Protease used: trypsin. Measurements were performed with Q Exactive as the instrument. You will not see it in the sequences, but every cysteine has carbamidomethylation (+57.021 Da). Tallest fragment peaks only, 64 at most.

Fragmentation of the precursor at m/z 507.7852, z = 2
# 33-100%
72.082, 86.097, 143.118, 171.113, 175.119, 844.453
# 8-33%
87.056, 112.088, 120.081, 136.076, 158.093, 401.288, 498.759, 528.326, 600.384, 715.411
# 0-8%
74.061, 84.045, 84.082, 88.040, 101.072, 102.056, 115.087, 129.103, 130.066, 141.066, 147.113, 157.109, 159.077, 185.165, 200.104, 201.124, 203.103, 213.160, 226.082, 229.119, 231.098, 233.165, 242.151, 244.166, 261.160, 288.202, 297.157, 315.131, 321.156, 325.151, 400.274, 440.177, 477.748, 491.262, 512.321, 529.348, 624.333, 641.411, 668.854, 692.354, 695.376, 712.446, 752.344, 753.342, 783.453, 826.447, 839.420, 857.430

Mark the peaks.
175.12 y1; 288.20 y2; 401.29 y3; 529.35 y4; 600.38 y5; 715.41 y6; 844.45 y7; 171.11 b2; 157.11 y1-H2O; 158.09 y1-NH3; 512.32 y4-NH3; 826.45 y7-H2O; 143.12 a2; 200.10 internal-AQ; 201.12 internal-VE-CO; 229.12 internal-VE; 242.15 internal-QL; 315.13 internal-DAQ; 72.08 imm V; 84.05 imm E-H2O; 86.10 imm L/I; 88.04 imm D; 101.07 imm Q; 102.06 imm E; 112.09 imm R-NH3

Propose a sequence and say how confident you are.
#1 AVEDAQLLR | 99%

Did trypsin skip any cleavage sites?
Count: 0.

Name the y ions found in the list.
y1, y2, y3, y4, y5, y6 and y7.